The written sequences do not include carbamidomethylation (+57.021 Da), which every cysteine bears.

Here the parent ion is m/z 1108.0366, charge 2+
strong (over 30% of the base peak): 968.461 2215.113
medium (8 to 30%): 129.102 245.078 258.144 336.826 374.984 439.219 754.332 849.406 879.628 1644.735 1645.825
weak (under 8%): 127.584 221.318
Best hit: KVEDVYDVDAILTADEYEK
Conf.: 90%
PTMs: none; Chemical formula: C98H151N21O37; Calculated mass: 2214.0580 Da; Share of listed intensity explained: 41%; Bond coverage: 5 of 18; Protein: DNA-directed RNA polymerase I subunit RPA49-like (LOC113491633, A0A7E5V891); Position in protein: 179-197; Residues the ladder does not order: K1-V5, Y6-D7, V8-I11, L12-T13, A14-E16, Y17-K19
Ions assigned:
129.102,y1-18
258.144,y2-18
439.219,y3
754.332,y6
849.406,b7
968.461,y8
1644.735,y14

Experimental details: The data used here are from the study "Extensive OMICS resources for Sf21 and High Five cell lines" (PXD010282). The study's record names Spodoptera frugiperda and Trichoplusia ni. The sample: strain: High Five; material: cells; extract: tryptic peptides, high pH reversed-phase prefractionated; method: MaxQuant Andromeda peak list, HCD FTMS. The protease used was trypsin. Fragment peaks have been charge-reduced to 1+ wherever their charge could be determined.